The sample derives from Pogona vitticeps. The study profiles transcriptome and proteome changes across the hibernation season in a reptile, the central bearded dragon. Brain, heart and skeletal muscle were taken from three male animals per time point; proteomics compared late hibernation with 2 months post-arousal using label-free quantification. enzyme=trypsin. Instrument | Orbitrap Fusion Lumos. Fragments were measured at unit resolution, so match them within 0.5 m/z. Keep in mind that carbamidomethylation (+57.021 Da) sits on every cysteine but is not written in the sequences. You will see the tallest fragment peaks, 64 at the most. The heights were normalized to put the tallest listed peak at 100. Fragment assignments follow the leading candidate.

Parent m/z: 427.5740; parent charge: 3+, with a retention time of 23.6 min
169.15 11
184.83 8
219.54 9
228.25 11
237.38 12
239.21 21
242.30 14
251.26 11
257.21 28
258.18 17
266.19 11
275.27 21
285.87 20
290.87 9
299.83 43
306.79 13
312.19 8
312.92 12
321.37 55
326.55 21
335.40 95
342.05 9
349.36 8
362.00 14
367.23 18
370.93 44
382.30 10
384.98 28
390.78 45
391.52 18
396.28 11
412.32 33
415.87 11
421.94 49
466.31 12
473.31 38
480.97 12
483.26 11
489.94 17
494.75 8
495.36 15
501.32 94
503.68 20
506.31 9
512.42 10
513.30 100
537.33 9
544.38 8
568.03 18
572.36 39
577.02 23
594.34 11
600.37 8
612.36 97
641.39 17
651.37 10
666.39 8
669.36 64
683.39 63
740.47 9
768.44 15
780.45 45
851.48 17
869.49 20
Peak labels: 275.27 is y2+ | 412.32 is y3+ | 513.30 is y4+ | 612.36 is y5+ | 306.79 is y5++ | 683.39 is y6+ | 780.45 is y7+ | 390.78 is y7++ | 501.32 is b4+ | 251.26 is b4++ | 299.83 is b5++ | 669.36 is b6+ | 335.40 is b6++ | 768.44 is b7+ | 384.98 is b7++ | 869.49 is b8+ | 568.03 is b10++ | 666.39 is y6-NH3+ | 483.26 is b4-H2O+ | 651.37 is b6-H2O+ | 851.48 is b8-H2O+ | 290.87 is b5-H2O++ or b8+++ | 421.94 is prec-H2O+++
Ranked matches:
  RKSEPAVTHQK, confident
Modifications: none
Matched intensity: 58%
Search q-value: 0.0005
Measured neutral mass: 1279.700 Da
Order not shown by the fragments: R1-E4